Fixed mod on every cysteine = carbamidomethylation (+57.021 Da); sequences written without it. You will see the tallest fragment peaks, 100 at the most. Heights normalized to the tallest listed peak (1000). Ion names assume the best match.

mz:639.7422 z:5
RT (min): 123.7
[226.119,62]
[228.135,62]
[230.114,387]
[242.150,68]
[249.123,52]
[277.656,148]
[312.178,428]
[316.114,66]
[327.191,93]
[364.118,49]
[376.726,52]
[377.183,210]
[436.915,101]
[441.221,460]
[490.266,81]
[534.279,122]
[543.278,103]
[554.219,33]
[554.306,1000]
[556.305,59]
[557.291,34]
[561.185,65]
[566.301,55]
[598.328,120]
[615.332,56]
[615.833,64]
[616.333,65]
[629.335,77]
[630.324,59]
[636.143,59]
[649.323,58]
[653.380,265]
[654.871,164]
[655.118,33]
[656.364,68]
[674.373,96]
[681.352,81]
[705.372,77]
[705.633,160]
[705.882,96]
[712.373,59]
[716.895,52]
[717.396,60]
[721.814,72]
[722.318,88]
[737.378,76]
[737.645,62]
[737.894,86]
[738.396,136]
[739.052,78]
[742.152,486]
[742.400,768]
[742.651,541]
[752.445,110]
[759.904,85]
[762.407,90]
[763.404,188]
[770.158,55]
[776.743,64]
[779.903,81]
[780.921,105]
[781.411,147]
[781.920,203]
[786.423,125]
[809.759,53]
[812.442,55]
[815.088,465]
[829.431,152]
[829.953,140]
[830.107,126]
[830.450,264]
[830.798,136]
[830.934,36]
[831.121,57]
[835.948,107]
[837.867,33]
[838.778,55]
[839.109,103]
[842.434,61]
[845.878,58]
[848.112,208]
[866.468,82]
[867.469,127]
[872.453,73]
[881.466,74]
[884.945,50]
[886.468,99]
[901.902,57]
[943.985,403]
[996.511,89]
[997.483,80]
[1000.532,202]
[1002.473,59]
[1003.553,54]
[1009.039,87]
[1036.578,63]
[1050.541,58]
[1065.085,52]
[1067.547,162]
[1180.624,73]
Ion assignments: 312.178 [y(2)] | 441.221 [y(3)] | 554.306 [y(4)] | 277.656 [y(4)++] | 653.380 [y(5)] | 327.191 [y(5)++] | 752.445 [y(6)] | 376.726 [y(6)++] | 867.469 [y(7)] | 996.511 [y(8)] | 1067.547 [y(9)] | 534.279 [y(9)++] | 598.328 [y(10)++] | 654.871 [y(11)++] | 436.915 [y(11)+++] | 712.373 [y(12)++] | 812.442 [y(14)++] | 230.114 [b(2)] | 377.183 [b(3)] | 786.423 [b(14)++] | 835.948 [b(15)++] | 886.468 [b(16)++] | 943.985 [b(17)++] | 1000.532 [b(18)++] | 776.743 [b(21)+++] | 815.088 [b(22)+++] | 848.112 [b(23)+++] | 636.143 [prec-H2O^5] | 228.135 [int(VQ)] | 316.114 [int(AED)]
Peptide matches:
#1 TQFSDKPVQDRGLVVTDIKAEDVVLEHR 0.99
PTMs: none
Elemental formula: C139H228N40O46
Calculated mass: 3193.6731 Da
Error: +0.5 ppm
Share of listed intensity explained: 45%
Cleavages seen: 15 of 27
Species: Mus musculus
Neutral mass: 3193.675 Da
Order taken from the database: T1-Q2, S4-V14, H27-R28

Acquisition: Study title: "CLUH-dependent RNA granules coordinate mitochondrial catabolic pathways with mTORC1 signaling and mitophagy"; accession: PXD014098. Sample organism: Mus musculus. The sample: material: primary hepatocytes; genotype: liver-specific Cluh knockout. Protease used: trypsin. Instrument = Q Exactive; fragmentation = HCD.